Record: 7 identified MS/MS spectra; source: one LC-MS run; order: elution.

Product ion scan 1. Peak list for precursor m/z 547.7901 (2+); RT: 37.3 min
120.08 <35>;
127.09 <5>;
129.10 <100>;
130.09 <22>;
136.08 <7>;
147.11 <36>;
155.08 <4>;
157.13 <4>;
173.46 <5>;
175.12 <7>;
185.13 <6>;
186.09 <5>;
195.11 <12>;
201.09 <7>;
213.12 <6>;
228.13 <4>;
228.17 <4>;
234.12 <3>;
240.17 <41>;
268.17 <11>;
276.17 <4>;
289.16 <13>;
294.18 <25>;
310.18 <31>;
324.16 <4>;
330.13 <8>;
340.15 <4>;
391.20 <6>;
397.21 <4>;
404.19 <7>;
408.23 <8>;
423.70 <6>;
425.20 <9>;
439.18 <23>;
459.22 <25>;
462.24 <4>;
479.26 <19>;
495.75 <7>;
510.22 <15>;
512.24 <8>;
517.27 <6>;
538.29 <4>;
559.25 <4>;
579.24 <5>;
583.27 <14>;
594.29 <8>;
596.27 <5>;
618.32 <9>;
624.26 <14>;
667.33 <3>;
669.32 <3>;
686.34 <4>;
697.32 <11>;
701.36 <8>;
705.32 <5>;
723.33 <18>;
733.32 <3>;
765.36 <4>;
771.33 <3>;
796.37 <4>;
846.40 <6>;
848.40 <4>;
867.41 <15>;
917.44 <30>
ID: VKAEEIDYK
Estimated probability: 99%
Not ruled out: none found
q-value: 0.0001
Order not shown by the fragments: V1-K2
Peak identities:
120.08 <35> "unassigned";
127.09 <5> "unassigned";
129.10 <100> "y1-H2O";
130.09 <22> "y1-NH3";
136.08 <7> "Y immonium";
147.11 <36> "y1";
155.08 <4> "unassigned";
157.13 <4> "unassigned";
173.46 <5> "unassigned";
175.12 <7> "unassigned";
185.13 <6> "unassigned";
186.09 <5> "unassigned";
195.11 <12> "unassigned";
201.09 <7> "unassigned";
213.12 <6> "unassigned";
228.13 <4> "unassigned";
228.17 <4> "b2";
234.12 <3> "unassigned";
240.17 <41> "unassigned";
268.17 <11> "unassigned";
276.17 <4> "unassigned";
289.16 <13> "unassigned";
294.18 <25> "unassigned";
310.18 <31> "y2";
324.16 <4> "unassigned";
330.13 <8> "unassigned";
340.15 <4> "unassigned";
391.20 <6> "unassigned";
397.21 <4> "unassigned";
404.19 <7> "unassigned";
408.23 <8> "unassigned";
423.70 <6> "unassigned";
425.20 <9> "y3";
439.18 <23> "unassigned";
459.22 <25> "unassigned";
462.24 <4> "unassigned";
479.26 <19> "unassigned";
495.75 <7> "unassigned";
510.22 <15> "unassigned";
512.24 <8> "unassigned";
517.27 <6> "unassigned";
538.29 <4> "y4";
559.25 <4> "unassigned";
579.24 <5> "unassigned";
583.27 <14> "unassigned";
594.29 <8> "unassigned";
596.27 <5> "unassigned";
618.32 <9> "unassigned";
624.26 <14> "unassigned";
667.33 <3> "y5";
669.32 <3> "unassigned";
686.34 <4> "unassigned";
697.32 <11> "unassigned";
701.36 <8> "unassigned";
705.32 <5> "unassigned";
723.33 <18> "unassigned";
733.32 <3> "unassigned";
765.36 <4> "unassigned";
771.33 <3> "unassigned";
796.37 <4> "y6";
846.40 <6> "unassigned";
848.40 <4> "unassigned";
867.41 <15> "y7";
917.44 <30> "unassigned"
Likely interfering peptide: IAM(ox)M(ox)TLDGGR [z=2] - y1 175.12, b2 185.13, y3 289.16, y4 404.19, y5 517.27, y6 618.32, y7 765.36

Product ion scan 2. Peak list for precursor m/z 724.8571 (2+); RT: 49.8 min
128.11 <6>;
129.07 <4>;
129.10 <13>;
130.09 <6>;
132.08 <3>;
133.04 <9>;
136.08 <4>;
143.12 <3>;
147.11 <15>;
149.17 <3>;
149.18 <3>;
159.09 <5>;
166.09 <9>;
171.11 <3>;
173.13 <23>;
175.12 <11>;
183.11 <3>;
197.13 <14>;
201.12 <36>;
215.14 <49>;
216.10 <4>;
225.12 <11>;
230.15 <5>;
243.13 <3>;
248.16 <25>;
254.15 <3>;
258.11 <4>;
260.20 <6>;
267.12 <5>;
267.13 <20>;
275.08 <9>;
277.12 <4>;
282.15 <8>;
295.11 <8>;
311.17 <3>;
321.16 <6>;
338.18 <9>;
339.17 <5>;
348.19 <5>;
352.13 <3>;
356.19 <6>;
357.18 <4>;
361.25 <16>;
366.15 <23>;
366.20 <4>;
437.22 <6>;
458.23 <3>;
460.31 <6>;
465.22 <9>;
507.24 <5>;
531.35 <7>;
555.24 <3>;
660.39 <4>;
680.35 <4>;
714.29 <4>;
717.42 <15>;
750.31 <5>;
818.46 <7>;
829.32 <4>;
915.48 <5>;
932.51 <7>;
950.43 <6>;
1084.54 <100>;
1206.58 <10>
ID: EIGGC(cam)NTGEAVITK
Estimated probability: 99%
Not ruled out: none found
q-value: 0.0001
Order not shown by the fragments: E1-I2
Peak identities:
128.11 <6> "unassigned";
129.07 <4> "unassigned";
129.10 <13> "y1-H2O";
130.09 <6> "y1-NH3";
132.08 <3> "unassigned";
133.04 <9> "C(cam) immonium";
136.08 <4> "unassigned";
143.12 <3> "unassigned";
147.11 <15> "y1";
149.17 <3> "unassigned";
149.18 <3> "unassigned";
159.09 <5> "unassigned";
166.09 <9> "unassigned";
171.11 <3> "unassigned";
173.13 <23> "unassigned";
175.12 <11> "unassigned";
183.11 <3> "unassigned";
197.13 <14> "unassigned";
201.12 <36> "unassigned";
215.14 <49> "a2";
216.10 <4> "unassigned";
225.12 <11> "b2-H2O";
230.15 <5> "y2-H2O";
243.13 <3> "b2";
248.16 <25> "y2";
254.15 <3> "unassigned";
258.11 <4> "internal GEA";
260.20 <6> "unassigned";
267.12 <5> "unassigned";
267.13 <20> "unassigned";
275.08 <9> "internal GGC(cam)";
277.12 <4> "unassigned";
282.15 <8> "b3-H2O";
295.11 <8> "unassigned";
311.17 <3> "unassigned";
321.16 <6> "unassigned";
338.18 <9> "unassigned";
339.17 <5> "b4-H2O";
348.19 <5> "unassigned";
352.13 <3> "unassigned";
356.19 <6> "unassigned";
357.18 <4> "b4";
361.25 <16> "y3";
366.15 <23> "unassigned";
366.20 <4> "unassigned";
437.22 <6> "unassigned";
458.23 <3> "unassigned";
460.31 <6> "y4";
465.22 <9> "unassigned";
507.24 <5> "unassigned";
531.35 <7> "y5";
555.24 <3> "unassigned";
660.39 <4> "y6";
680.35 <4> "unassigned";
714.29 <4> "b7-H2O";
717.42 <15> "y7";
750.31 <5> "unassigned";
818.46 <7> "y8";
829.32 <4> "unassigned";
915.48 <5> "y9-NH3";
932.51 <7> "y9";
950.43 <6> "unassigned";
1084.54 <100> "unassigned";
1206.58 <10> "y12"

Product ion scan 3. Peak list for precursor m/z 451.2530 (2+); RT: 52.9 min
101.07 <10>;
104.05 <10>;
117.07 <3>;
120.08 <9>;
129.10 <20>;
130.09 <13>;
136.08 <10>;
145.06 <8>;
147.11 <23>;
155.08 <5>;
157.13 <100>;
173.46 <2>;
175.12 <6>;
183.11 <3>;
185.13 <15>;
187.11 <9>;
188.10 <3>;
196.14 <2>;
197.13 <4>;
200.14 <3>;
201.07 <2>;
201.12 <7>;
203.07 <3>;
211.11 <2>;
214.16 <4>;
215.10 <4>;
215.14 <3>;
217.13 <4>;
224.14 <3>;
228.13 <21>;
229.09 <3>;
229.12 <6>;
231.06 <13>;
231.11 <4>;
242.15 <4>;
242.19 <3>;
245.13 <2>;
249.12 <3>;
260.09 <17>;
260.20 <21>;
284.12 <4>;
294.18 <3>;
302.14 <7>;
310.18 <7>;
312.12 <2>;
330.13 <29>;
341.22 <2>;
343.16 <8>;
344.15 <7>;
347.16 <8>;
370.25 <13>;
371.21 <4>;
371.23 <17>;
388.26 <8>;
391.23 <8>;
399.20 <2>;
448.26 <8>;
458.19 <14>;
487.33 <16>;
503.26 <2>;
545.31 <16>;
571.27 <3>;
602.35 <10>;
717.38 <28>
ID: ALDDVQLK
Estimated probability: 99%
Not ruled out: none found
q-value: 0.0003
Order not shown by the fragments: A1-L2
Peak identities:
101.07 <10> "Q immonium";
104.05 <10> "unassigned";
117.07 <3> "unassigned";
120.08 <9> "unassigned";
129.10 <20> "y1-H2O";
130.09 <13> "y1-NH3";
136.08 <10> "unassigned";
145.06 <8> "unassigned";
147.11 <23> "y1";
155.08 <5> "unassigned";
157.13 <100> "a2";
173.46 <2> "unassigned";
175.12 <6> "unassigned";
183.11 <3> "unassigned";
185.13 <15> "b2";
187.11 <9> "internal DV-CO";
188.10 <3> "unassigned";
196.14 <2> "unassigned";
197.13 <4> "unassigned";
200.14 <3> "internal VQ-CO";
201.07 <2> "unassigned";
201.12 <7> "internal LD-CO";
203.07 <3> "internal DD-CO";
211.11 <2> "unassigned";
214.16 <4> "internal QL-CO";
215.10 <4> "internal DV";
215.14 <3> "unassigned";
217.13 <4> "unassigned";
224.14 <3> "unassigned";
228.13 <21> "internal VQ";
229.09 <3> "unassigned";
229.12 <6> "internal LD";
231.06 <13> "internal DD";
231.11 <4> "unassigned";
242.15 <4> "internal QL";
242.19 <3> "y2-H2O";
245.13 <2> "unassigned";
249.12 <3> "unassigned";
260.09 <17> "unassigned";
260.20 <21> "y2";
284.12 <4> "unassigned";
294.18 <3> "unassigned";
302.14 <7> "unassigned";
310.18 <7> "unassigned";
312.12 <2> "unassigned";
330.13 <29> "internal DDV";
341.22 <2> "internal VQL";
343.16 <8> "internal DVQ";
344.15 <7> "internal LDD";
347.16 <8> "unassigned";
370.25 <13> "y3-H2O";
371.21 <4> "unassigned";
371.23 <17> "y3-NH3";
388.26 <8> "y3";
391.23 <8> "unassigned";
399.20 <2> "unassigned";
448.26 <8> "unassigned";
458.19 <14> "internal DDVQ";
487.33 <16> "y4";
503.26 <2> "unassigned";
545.31 <16> "unassigned";
571.27 <3> "unassigned";
602.35 <10> "y5";
717.38 <28> "y6"
Likely interfering peptide: SGDVPGPFK [z=2] - b2 145.06, b3 260.09, y2 294.18, y3 391.23, y4 448.26, y5 545.31

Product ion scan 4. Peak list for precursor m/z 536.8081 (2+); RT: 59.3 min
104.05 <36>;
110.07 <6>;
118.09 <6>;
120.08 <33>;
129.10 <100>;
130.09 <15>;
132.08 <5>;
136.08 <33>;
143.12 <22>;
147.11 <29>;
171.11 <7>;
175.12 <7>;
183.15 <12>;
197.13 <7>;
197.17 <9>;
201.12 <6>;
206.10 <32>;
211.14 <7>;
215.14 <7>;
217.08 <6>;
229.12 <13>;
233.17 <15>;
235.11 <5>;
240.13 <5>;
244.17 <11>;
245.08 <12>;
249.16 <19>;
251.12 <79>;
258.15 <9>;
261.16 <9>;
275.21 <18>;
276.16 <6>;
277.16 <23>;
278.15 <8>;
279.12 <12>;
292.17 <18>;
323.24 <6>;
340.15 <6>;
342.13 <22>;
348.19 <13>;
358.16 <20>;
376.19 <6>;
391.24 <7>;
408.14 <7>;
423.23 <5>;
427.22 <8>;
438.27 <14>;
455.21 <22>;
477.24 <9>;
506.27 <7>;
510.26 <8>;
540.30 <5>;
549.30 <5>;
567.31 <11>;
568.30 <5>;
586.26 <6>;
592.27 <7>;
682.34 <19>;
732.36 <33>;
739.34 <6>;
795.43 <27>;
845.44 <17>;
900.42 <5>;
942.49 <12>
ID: KVLPEDLMK
Estimated probability: 99%
Not ruled out: none found
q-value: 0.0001
Order not shown by the fragments: K1-V2, P4-E5
Peak identities:
104.05 <36> "M immonium";
110.07 <6> "unassigned";
118.09 <6> "unassigned";
120.08 <33> "unassigned";
129.10 <100> "y1-H2O";
130.09 <15> "y1-NH3";
132.08 <5> "unassigned";
136.08 <33> "unassigned";
143.12 <22> "unassigned";
147.11 <29> "y1";
171.11 <7> "unassigned";
175.12 <7> "unassigned";
183.15 <12> "unassigned";
197.13 <7> "unassigned";
197.17 <9> "unassigned";
201.12 <6> "unassigned";
206.10 <32> "unassigned";
211.14 <7> "b2-NH3";
215.14 <7> "unassigned";
217.08 <6> "unassigned";
229.12 <13> "unassigned";
233.17 <15> "unassigned";
235.11 <5> "unassigned";
240.13 <5> "unassigned";
244.17 <11> "unassigned";
245.08 <12> "unassigned";
249.16 <19> "unassigned";
251.12 <79> "unassigned";
258.15 <9> "unassigned";
261.16 <9> "unassigned";
275.21 <18> "unassigned";
276.16 <6> "unassigned";
277.16 <23> "unassigned";
278.15 <8> "y2";
279.12 <12> "unassigned";
292.17 <18> "unassigned";
323.24 <6> "b3-H2O";
340.15 <6> "unassigned";
342.13 <22> "unassigned";
348.19 <13> "unassigned";
358.16 <20> "unassigned";
376.19 <6> "unassigned";
391.24 <7> "y3";
408.14 <7> "unassigned";
423.23 <5> "y7(2+)";
427.22 <8> "unassigned";
438.27 <14> "unassigned";
455.21 <22> "unassigned";
477.24 <9> "unassigned";
506.27 <7> "y4";
510.26 <8> "unassigned";
540.30 <5> "unassigned";
549.30 <5> "unassigned";
567.31 <11> "unassigned";
568.30 <5> "unassigned";
586.26 <6> "unassigned";
592.27 <7> "unassigned";
682.34 <19> "unassigned";
732.36 <33> "y6";
739.34 <6> "unassigned";
795.43 <27> "unassigned";
845.44 <17> "y7";
900.42 <5> "unassigned";
942.49 <12> "unassigned"
Likely interfering peptide: MFLDEYKK [z=2] - y2 275.21, b2 279.12, y3 438.27, y4 567.31, y5 682.34, y6 795.43, y7 942.49

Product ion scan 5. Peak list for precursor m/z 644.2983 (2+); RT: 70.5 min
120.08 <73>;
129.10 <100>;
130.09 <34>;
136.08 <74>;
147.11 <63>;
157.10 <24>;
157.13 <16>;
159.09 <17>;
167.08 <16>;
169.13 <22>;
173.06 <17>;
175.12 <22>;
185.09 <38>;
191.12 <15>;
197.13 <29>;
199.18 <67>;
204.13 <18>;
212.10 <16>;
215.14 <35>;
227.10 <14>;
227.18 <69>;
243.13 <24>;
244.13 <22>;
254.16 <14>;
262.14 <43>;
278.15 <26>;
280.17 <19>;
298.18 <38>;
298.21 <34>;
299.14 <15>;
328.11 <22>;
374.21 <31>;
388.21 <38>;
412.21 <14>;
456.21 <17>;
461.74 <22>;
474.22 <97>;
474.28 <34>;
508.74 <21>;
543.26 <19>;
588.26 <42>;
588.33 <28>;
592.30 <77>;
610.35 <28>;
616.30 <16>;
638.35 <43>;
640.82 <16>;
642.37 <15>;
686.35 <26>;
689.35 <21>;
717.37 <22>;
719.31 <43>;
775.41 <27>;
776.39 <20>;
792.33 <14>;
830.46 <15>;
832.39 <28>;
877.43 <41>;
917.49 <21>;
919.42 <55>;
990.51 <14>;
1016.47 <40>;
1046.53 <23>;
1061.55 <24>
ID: DGVPSIMNPDDK
Estimated probability: 99%
Not ruled out: none found
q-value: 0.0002
Order not shown by the fragments: D1-G2, P9-D10
Peak identities:
120.08 <73> "unassigned";
129.10 <100> "y1-H2O";
130.09 <34> "y1-NH3";
136.08 <74> "unassigned";
147.11 <63> "y1";
157.10 <24> "unassigned";
157.13 <16> "unassigned";
159.09 <17> "unassigned";
167.08 <16> "unassigned";
169.13 <22> "unassigned";
173.06 <17> "b2";
175.12 <22> "unassigned";
185.09 <38> "unassigned";
191.12 <15> "unassigned";
197.13 <29> "unassigned";
199.18 <67> "unassigned";
204.13 <18> "unassigned";
212.10 <16> "unassigned";
215.14 <35> "unassigned";
227.10 <14> "unassigned";
227.18 <69> "unassigned";
243.13 <24> "unassigned";
244.13 <22> "a3";
254.16 <14> "unassigned";
262.14 <43> "y2";
278.15 <26> "unassigned";
280.17 <19> "internal PSI-H2O";
298.18 <38> "internal PSI";
298.21 <34> "unassigned";
299.14 <15> "unassigned";
328.11 <22> "internal PDD";
374.21 <31> "unassigned";
388.21 <38> "unassigned";
412.21 <14> "unassigned";
456.21 <17> "b5";
461.74 <22> "unassigned";
474.22 <97> "y4";
474.28 <34> "unassigned";
508.74 <21> "y9(2+)";
543.26 <19> "internal PSIMN";
588.26 <42> "y5";
588.33 <28> "unassigned";
592.30 <77> "unassigned";
610.35 <28> "unassigned";
616.30 <16> "unassigned";
638.35 <43> "unassigned";
640.82 <16> "unassigned";
642.37 <15> "unassigned";
686.35 <26> "unassigned";
689.35 <21> "unassigned";
717.37 <22> "unassigned";
719.31 <43> "y6";
775.41 <27> "unassigned";
776.39 <20> "unassigned";
792.33 <14> "unassigned";
830.46 <15> "unassigned";
832.39 <28> "y7";
877.43 <41> "unassigned";
917.49 <21> "unassigned";
919.42 <55> "y8";
990.51 <14> "unassigned";
1016.47 <40> "y9";
1046.53 <23> "unassigned";
1061.55 <24> "unassigned"

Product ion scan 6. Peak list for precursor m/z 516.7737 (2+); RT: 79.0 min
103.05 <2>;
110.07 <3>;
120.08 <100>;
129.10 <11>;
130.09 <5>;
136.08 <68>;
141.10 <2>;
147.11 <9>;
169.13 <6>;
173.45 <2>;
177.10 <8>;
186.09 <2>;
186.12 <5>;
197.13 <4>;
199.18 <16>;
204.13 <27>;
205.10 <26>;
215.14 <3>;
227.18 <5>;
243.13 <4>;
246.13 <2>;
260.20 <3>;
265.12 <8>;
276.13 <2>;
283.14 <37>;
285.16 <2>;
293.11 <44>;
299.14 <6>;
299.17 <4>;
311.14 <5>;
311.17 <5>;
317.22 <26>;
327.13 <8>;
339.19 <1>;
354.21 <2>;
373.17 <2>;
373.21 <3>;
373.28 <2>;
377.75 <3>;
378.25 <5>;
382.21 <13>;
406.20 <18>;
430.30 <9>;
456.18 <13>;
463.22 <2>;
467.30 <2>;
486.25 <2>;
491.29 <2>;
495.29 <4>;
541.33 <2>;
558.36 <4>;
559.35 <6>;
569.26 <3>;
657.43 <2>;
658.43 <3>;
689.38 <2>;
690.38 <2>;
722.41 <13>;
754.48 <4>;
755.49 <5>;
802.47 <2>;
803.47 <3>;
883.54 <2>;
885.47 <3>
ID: FYYEIIGK
Estimated probability: 99%
Not ruled out: none found
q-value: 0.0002
Order not shown by the fragments: none
Peak identities:
103.05 <2> "unassigned";
110.07 <3> "unassigned";
120.08 <100> "F immonium";
129.10 <11> "y1-H2O";
130.09 <5> "y1-NH3";
136.08 <68> "Y immonium";
141.10 <2> "unassigned";
147.11 <9> "y1";
169.13 <6> "unassigned";
173.45 <2> "unassigned";
177.10 <8> "unassigned";
186.09 <2> "unassigned";
186.12 <5> "y2-H2O";
197.13 <4> "unassigned";
199.18 <16> "internal II-CO";
204.13 <27> "y2";
205.10 <26> "unassigned";
215.14 <3> "internal EI-CO";
227.18 <5> "internal II";
243.13 <4> "internal EI";
246.13 <2> "unassigned";
260.20 <3> "unassigned";
265.12 <8> "internal YE-CO";
276.13 <2> "unassigned";
283.14 <37> "a2";
285.16 <2> "unassigned";
293.11 <44> "internal YE";
299.14 <6> "internal YY-CO";
299.17 <4> "unassigned";
311.14 <5> "b2";
311.17 <5> "unassigned";
317.22 <26> "y3";
327.13 <8> "internal YY";
339.19 <1> "unassigned";
354.21 <2> "unassigned";
373.17 <2> "unassigned";
373.21 <3> "unassigned";
373.28 <2> "unassigned";
377.75 <3> "unassigned";
378.25 <5> "unassigned";
382.21 <13> "unassigned";
406.20 <18> "internal YEI";
430.30 <9> "y4";
456.18 <13> "internal YYE";
463.22 <2> "unassigned";
467.30 <2> "unassigned";
486.25 <2> "unassigned";
491.29 <2> "unassigned";
495.29 <4> "unassigned";
541.33 <2> "y5-H2O";
558.36 <4> "unassigned";
559.35 <6> "y5";
569.26 <3> "internal YYEI";
657.43 <2> "unassigned";
658.43 <3> "unassigned";
689.38 <2> "unassigned";
690.38 <2> "unassigned";
722.41 <13> "y6";
754.48 <4> "unassigned";
755.49 <5> "unassigned";
802.47 <2> "unassigned";
803.47 <3> "unassigned";
883.54 <2> "unassigned";
885.47 <3> "y7"
Likely interfering peptide: FGAPVNAILK [z=2] - b2 205.10, y2 260.20, b3 276.13, y3 373.28, y5 558.36, y6 657.43, y7 754.48

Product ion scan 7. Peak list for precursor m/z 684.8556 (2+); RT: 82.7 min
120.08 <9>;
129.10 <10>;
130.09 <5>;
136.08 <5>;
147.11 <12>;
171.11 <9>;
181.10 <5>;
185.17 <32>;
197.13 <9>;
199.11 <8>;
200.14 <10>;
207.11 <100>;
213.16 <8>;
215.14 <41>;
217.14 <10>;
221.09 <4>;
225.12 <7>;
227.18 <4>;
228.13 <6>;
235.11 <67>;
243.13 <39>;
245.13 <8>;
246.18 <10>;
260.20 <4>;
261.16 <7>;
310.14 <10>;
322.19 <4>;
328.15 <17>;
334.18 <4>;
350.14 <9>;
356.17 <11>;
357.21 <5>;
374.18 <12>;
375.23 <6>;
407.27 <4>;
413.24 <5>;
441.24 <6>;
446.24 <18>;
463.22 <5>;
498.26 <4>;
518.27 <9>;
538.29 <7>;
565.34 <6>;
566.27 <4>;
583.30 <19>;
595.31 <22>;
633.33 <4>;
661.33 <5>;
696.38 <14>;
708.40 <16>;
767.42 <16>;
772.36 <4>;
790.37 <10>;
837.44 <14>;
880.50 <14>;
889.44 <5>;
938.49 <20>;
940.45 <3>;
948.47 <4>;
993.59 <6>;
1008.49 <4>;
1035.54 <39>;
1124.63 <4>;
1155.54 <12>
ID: SFVPTEIGYEVK
Estimated probability: 99%
Not ruled out: none found
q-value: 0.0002
Order not shown by the fragments: S1-F2
Peak identities:
120.08 <9> "F immonium";
129.10 <10> "y1-H2O";
130.09 <5> "y1-NH3";
136.08 <5> "Y immonium";
147.11 <12> "y1";
171.11 <9> "internal IG";
181.10 <5> "internal PT-H2O";
185.17 <32> "unassigned";
197.13 <9> "internal VP";
199.11 <8> "internal PT";
200.14 <10> "unassigned";
207.11 <100> "a2";
213.16 <8> "unassigned";
215.14 <41> "internal EI-CO";
217.14 <10> "unassigned";
221.09 <4> "internal GY";
225.12 <7> "internal EI-H2O";
227.18 <4> "unassigned";
228.13 <6> "unassigned";
235.11 <67> "b2";
243.13 <39> "internal EI";
245.13 <8> "unassigned";
246.18 <10> "y2";
260.20 <4> "unassigned";
261.16 <7> "unassigned";
310.14 <10> "internal PTE-H2O";
322.19 <4> "unassigned";
328.15 <17> "internal PTE";
334.18 <4> "b3";
350.14 <9> "internal GYE";
356.17 <11> "unassigned";
357.21 <5> "y3-H2O";
374.18 <12> "unassigned";
375.23 <6> "y3";
407.27 <4> "unassigned";
413.24 <5> "unassigned";
441.24 <6> "internal PTEI";
446.24 <18> "unassigned";
463.22 <5> "internal EIGY";
498.26 <4> "internal PTEIG";
518.27 <9> "y9(2+)";
538.29 <7> "y4";
565.34 <6> "unassigned";
566.27 <4> "unassigned";
583.30 <19> "unassigned";
595.31 <22> "y5";
633.33 <4> "a6";
661.33 <5> "b6";
696.38 <14> "unassigned";
708.40 <16> "y6";
767.42 <16> "unassigned";
772.36 <4> "unassigned";
790.37 <10> "unassigned";
837.44 <14> "y7";
880.50 <14> "unassigned";
889.44 <5> "unassigned";
938.49 <20> "y8";
940.45 <3> "unassigned";
948.47 <4> "unassigned";
993.59 <6> "unassigned";
1008.49 <4> "unassigned";
1035.54 <39> "y9";
1124.63 <4> "unassigned";
1155.54 <12> "unassigned"
Likely interfering peptide: IVGSADEMGTFLK [z=2] - b2 213.16, y2 260.20, y3 407.27, y5 565.34, y6 696.38, y11 1155.54

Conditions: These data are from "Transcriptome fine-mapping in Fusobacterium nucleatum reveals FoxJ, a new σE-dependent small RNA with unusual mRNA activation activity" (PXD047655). The biological source of the sample is Fusobacterium nucleatum subsp. nucleatum ATCC 23726. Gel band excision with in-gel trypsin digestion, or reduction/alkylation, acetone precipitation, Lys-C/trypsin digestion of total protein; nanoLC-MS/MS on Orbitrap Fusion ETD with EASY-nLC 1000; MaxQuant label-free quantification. Protease used: trypsin. The fragmentation method was HCD, and the measurements were made on Orbitrap Fusion.